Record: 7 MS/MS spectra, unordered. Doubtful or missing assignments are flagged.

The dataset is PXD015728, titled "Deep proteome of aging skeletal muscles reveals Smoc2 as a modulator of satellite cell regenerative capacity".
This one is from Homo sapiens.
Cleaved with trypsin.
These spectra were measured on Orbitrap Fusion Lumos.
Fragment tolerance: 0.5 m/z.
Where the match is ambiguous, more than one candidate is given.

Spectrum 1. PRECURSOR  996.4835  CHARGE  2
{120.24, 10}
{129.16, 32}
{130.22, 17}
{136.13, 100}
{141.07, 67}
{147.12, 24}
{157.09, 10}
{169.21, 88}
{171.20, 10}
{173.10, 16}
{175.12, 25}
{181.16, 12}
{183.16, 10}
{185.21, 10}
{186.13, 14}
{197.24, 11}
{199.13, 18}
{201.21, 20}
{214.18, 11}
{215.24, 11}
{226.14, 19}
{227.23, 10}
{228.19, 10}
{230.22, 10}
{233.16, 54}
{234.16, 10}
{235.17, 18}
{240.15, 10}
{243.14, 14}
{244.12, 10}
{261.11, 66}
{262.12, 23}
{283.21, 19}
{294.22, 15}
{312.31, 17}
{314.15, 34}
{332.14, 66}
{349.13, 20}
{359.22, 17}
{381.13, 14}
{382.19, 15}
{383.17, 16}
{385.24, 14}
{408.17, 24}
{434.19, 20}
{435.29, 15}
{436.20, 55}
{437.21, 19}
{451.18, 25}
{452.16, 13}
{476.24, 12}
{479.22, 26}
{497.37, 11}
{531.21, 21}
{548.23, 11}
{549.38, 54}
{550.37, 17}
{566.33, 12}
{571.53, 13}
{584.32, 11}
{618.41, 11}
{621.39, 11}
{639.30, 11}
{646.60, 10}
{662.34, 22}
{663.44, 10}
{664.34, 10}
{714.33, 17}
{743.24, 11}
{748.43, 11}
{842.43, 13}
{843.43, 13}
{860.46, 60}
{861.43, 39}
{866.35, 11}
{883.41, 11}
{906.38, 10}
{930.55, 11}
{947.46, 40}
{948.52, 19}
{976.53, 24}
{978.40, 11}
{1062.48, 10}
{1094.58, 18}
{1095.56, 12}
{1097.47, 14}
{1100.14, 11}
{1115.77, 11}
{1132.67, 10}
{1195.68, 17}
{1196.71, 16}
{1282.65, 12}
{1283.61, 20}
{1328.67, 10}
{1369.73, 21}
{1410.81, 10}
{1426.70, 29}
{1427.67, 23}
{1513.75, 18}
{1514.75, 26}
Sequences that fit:
#1 APYFSGSSTFSPTILSSDK (confidence 0.99)
Intensity explained: 51%
Bond coverage: 16 of 18
Protein: Kinesin-like protein KIF21A (KIF21A, Q7Z4S6)
Species: Homo sapiens
Observed mass: 1990.952 Da
Peak assignments: 129.16 y1-H2O | 136.13 imm(Y) | 141.07 a2 | 147.12 y1 | 169.21 b2 | 262.12 y2 | 314.15 b3-H2O | 332.14 b3 | 349.13 y3 | 436.20 y4 | 437.21 y4 13C | 451.18 a4 | 479.22 b4 | 548.23 b5-H2O | 549.38 y5 | 550.37 y5 13C | 566.33 b5 | 662.34 y6 | 663.44 y6 13C | 842.43 y8-H2O | 843.43 y8-NH3 | 860.46 y8 | 861.43 y8 13C | 947.46 y9 | 948.52 y9 13C | 1094.58 y10 | 1095.56 y10 13C | 1195.68 y11 | 1196.71 y11 13C | 1282.65 y12 | 1369.73 y13 | 1426.70 y14 | 1427.67 y14 13C | 1513.75 y15

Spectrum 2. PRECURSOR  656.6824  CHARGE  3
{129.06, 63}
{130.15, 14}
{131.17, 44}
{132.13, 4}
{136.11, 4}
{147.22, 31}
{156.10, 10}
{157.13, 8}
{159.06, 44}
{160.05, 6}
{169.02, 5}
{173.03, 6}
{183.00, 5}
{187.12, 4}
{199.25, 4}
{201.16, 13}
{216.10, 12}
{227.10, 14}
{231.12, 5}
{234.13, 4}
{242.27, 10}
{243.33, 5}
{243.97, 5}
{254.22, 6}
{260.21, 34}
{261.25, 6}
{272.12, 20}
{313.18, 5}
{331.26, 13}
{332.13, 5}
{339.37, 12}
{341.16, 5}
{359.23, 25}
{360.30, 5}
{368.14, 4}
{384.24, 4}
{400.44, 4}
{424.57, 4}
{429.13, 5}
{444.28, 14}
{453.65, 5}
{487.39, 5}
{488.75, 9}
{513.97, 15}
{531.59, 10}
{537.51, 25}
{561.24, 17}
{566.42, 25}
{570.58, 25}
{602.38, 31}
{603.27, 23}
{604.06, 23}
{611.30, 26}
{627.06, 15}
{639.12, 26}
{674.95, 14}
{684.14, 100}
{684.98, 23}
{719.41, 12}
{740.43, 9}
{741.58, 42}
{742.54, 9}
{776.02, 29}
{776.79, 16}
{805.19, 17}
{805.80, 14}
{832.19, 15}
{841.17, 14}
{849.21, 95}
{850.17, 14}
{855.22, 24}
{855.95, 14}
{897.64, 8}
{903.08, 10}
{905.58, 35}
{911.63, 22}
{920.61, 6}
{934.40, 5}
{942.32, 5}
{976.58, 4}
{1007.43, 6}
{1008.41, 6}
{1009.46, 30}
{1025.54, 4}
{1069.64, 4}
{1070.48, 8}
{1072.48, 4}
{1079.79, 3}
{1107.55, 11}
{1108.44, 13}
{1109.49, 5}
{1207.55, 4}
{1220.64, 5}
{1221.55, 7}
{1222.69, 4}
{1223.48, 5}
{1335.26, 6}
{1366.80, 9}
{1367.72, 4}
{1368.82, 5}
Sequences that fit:
#1 GTTVQLEC[Carbamidomethyl]RVKHDPSLK (confidence 0.99)
Intensity explained: 35%
Bond coverage: 7 of 16
Protein: Neurofascin (NFASC, O94856)
Species: Homo sapiens
Observed mass: 1967.025 Da
Peak assignments: 129.06 y1-H2O | 131.17 a2 | 147.22 y1 | 159.06 b2 | 242.27 y2-H2O | 260.21 y2 or b3 | 331.26 a4 | 341.16 b4-H2O | 359.23 b4 | 360.30 b4 13C | 444.28 y4 | 487.39 b5 | 537.51 y13+++ | 570.58 y14+++ or b15+++ | 604.06 y15+++ | 741.58 y12++ | 805.80 y13++ | 855.22 y14++ or b15++ | 905.58 y15++ | 911.63 b16++ | 1079.79 y9 | 1368.82 y11

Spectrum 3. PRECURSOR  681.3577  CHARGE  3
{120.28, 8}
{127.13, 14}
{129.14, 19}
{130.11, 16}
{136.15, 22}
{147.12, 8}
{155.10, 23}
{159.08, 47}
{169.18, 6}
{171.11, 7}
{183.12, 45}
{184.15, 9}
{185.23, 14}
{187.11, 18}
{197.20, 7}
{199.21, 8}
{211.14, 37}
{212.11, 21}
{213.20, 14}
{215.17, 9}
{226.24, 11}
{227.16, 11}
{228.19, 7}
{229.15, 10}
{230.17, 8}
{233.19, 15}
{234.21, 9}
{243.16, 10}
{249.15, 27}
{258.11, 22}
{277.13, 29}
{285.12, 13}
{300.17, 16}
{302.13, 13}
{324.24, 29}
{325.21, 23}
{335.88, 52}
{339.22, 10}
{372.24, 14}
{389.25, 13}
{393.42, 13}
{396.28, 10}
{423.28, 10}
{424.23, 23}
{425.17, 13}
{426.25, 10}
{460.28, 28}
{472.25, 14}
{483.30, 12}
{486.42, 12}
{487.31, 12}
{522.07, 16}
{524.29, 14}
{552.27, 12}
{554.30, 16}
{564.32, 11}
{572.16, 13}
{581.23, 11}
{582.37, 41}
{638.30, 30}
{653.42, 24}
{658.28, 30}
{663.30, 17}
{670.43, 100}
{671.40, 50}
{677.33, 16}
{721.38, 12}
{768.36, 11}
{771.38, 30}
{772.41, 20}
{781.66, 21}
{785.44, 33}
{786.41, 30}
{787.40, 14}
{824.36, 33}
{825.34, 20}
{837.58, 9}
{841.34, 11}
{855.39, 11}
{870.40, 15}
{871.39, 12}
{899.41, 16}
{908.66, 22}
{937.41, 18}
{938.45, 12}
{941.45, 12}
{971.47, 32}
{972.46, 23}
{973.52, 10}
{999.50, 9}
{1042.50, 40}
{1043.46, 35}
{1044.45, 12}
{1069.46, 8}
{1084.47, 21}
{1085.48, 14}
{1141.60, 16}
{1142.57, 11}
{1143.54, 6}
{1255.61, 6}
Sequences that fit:
#1 MLELIEVNGTPGSQLSTPR (confidence 0.60)
#2 INILKQSC[Carbamidomethyl]FIIFEDSSK (confidence 0.10)
#3 something unlisted (confidence 0.30)
More than one sequence is compatible with the scan.
Observed mass: 2041.051 Da
Peak assignments (best match): 227.16 b2-H2O | 460.28 y4 | 487.31 b4 | 582.37 b5-H2O | 899.41 y17++ | 999.50 b9

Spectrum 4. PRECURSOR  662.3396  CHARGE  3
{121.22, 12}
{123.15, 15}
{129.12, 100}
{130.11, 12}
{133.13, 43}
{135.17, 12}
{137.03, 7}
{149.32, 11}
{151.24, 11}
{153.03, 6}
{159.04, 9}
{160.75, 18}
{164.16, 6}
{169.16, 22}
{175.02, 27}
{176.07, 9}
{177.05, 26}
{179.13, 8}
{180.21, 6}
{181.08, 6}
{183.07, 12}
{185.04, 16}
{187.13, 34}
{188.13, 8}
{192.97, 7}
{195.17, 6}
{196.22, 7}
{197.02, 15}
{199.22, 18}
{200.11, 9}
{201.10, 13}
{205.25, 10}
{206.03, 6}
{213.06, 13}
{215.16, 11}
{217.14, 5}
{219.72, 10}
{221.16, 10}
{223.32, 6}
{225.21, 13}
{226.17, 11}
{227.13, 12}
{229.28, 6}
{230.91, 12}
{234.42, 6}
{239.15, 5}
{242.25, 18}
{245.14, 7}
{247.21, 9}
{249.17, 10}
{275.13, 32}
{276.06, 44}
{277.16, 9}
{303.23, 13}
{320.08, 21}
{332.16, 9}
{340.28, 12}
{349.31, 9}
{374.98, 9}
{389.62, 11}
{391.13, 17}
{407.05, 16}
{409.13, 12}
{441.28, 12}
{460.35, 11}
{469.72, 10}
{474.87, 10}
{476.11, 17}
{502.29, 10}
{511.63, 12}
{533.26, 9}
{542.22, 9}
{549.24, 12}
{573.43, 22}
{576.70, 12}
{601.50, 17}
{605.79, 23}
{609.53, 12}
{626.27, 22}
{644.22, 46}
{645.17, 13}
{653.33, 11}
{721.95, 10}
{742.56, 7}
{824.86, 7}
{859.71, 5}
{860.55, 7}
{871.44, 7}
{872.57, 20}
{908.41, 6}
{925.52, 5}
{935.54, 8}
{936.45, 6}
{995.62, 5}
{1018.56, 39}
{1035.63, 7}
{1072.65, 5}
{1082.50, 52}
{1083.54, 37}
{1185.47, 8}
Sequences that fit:
#1 MELPAVGEHVFAVESIEK (confidence 0.90)
Intensity explained: 19%
Bond coverage: 8 of 17
Protein: E3 SUMO-protein ligase CBX4 (CBX4, O00257)
Species: Homo sapiens
Observed mass: 1983.997 Da
Peak assignments: 129.12 y1-H2O | 195.17 y3++ | 276.06 y2 | 303.23 y5++ | 476.11 y4 | 511.63 y9++ | 542.22 b5 | 605.79 b11++ | 644.22 y11++

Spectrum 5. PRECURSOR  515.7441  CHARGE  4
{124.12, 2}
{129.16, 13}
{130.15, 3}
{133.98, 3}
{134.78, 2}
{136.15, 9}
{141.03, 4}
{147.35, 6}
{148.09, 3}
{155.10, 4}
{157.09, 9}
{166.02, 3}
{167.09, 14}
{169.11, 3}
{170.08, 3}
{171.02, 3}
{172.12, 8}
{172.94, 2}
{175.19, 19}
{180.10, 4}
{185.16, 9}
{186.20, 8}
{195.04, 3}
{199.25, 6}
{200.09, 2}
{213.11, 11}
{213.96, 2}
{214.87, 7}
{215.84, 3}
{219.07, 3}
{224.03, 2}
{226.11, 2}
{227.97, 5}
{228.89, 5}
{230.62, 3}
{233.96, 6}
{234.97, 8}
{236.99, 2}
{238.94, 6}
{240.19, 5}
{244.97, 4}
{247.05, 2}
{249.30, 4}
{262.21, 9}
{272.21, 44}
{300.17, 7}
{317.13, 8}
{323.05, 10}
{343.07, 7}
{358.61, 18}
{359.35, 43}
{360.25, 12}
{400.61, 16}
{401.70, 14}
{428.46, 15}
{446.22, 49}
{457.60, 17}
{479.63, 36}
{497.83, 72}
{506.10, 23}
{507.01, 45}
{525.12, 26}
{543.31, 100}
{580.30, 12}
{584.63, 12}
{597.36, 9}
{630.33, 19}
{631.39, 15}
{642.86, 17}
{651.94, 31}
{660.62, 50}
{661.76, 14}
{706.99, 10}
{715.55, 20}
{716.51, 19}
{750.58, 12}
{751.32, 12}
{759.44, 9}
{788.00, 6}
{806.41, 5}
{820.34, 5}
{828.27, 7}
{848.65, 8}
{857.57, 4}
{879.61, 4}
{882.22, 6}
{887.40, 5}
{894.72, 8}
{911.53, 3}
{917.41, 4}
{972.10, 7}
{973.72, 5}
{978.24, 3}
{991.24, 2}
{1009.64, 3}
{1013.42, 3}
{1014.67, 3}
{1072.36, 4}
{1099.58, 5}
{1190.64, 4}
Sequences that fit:
#1 NISNYFSFSKDPTMGSHK (confidence 0.90)
Intensity explained: 4%
Bond coverage: 2 of 17
Protein: Neurobeachin-like protein 2 (NBEAL2, Q6ZNJ1)
Species: Homo sapiens
Observed mass: 2058.947 Da
Peak assignments: 129.16 y1-H2O | 136.15 imm(Y) | 428.46 y4 | 751.32 b13++

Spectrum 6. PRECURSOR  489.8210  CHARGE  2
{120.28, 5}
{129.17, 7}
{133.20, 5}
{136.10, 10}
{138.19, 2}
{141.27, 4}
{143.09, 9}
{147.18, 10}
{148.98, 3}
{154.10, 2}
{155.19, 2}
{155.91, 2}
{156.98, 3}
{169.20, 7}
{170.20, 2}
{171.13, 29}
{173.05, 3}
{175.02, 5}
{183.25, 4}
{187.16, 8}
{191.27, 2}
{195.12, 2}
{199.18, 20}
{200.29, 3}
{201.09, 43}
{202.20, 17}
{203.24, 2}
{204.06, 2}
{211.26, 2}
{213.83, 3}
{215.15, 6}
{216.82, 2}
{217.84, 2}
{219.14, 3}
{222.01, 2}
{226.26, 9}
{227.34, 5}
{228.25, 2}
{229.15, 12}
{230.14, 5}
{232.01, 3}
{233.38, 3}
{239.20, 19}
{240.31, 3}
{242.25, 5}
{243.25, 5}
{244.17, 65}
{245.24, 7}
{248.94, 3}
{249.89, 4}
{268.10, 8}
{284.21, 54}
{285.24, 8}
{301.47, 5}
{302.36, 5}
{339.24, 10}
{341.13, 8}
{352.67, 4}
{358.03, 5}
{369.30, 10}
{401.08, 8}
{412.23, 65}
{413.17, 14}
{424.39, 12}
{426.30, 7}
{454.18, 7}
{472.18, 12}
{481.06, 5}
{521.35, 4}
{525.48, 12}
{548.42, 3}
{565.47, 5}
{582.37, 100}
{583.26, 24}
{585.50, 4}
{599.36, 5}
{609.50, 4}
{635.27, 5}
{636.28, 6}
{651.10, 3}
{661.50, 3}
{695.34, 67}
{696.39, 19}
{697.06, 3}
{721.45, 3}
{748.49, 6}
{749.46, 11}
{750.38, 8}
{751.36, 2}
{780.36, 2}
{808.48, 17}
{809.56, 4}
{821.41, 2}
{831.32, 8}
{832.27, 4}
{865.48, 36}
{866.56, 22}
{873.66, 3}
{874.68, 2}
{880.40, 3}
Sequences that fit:
#1 LGLLGLPAPK (confidence 0.98)
Intensity explained: 54%
Bond coverage: 8 of 9
Protein: Cell division cycle 5-like protein (CDC5L, Q99459)
Species: Homo sapiens
Observed mass: 977.627 Da
Peak assignments: 143.09 a2 | 147.18 y1 | 171.13 b2 | 244.17 y2 | 284.21 b3 | 369.30 a4 | 412.23 y4 | 413.17 y4 13C | 525.48 y5 | 582.37 y6 | 583.26 y6 13C | 695.34 y7 | 696.39 y7 13C | 808.48 y8 | 809.56 y8 13C | 865.48 y9 | 866.56 y9 13C

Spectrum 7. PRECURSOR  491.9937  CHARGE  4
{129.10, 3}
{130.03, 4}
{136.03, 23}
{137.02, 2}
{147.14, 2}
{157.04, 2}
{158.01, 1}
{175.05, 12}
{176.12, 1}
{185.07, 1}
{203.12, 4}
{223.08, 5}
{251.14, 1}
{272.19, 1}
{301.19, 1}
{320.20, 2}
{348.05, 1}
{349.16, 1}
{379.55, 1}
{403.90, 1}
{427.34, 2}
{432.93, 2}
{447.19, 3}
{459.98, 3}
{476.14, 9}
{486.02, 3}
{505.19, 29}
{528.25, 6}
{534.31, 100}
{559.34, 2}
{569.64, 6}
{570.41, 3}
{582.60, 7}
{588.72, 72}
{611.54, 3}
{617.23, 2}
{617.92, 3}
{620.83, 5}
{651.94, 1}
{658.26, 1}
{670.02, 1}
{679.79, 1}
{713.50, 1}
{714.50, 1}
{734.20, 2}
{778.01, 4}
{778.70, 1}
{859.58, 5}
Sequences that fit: unknown
Observed mass: 1963.946 Da